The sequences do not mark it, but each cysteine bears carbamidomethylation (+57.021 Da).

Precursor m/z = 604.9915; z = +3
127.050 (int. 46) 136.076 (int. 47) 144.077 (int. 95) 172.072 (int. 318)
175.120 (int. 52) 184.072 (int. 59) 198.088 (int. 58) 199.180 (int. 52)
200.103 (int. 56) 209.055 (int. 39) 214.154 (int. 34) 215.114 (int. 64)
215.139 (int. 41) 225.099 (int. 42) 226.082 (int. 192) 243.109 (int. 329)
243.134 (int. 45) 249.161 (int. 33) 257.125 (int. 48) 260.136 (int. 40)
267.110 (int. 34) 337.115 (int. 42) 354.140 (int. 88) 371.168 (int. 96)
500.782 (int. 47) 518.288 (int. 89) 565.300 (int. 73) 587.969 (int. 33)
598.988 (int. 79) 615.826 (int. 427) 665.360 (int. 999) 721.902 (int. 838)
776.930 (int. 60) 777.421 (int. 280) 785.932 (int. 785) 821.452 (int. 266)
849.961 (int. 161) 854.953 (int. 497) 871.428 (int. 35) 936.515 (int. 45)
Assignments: y1 +R at 175.12, y8++ at 500.78, y9++ +E at 565.30, y10++ +T at 615.83, y11++ +V at 665.36, y12++ +I at 721.90, y13++ +Q at 785.93, y14++ +A at 821.45, y15++ +G at 849.96, b2 +NG at 172.07, b3 +A at 243.11, b4 +Q at 371.17, y13-H2O++ at 776.93, y13-NH3++ at 777.42, b3-H2O at 225.10, b3-NH3 at 226.08, b4-NH3 at 354.14, a2 at 144.08, a3 at 215.11, p-H2O+++ at 598.99, internal AQ at 200.10, internal EL-CO at 215.14, internal EL at 243.13, internal GAQ at 257.13
Peptide call: NGAQIVTEELEALNRR [0.99]
Error: +2.0 ppm; Share of listed intensity explained: 82%; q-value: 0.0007; Organism: Pristionchus pacificus; Order taken from the database: E9-R15

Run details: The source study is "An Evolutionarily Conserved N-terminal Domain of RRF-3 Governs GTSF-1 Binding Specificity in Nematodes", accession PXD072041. The study covers Caenorhabditis briggsae and Pristionchus pacificus. The sample: material: whole animals (gravid adults); genotype: wild type; treatment: IgG control (rabbit IgG); time: adult; extract: immunoprecipitation. Cleavage enzyme: trypsin. Spectra were acquired by HCD fragmentation; the instrument was Q Exactive Plus.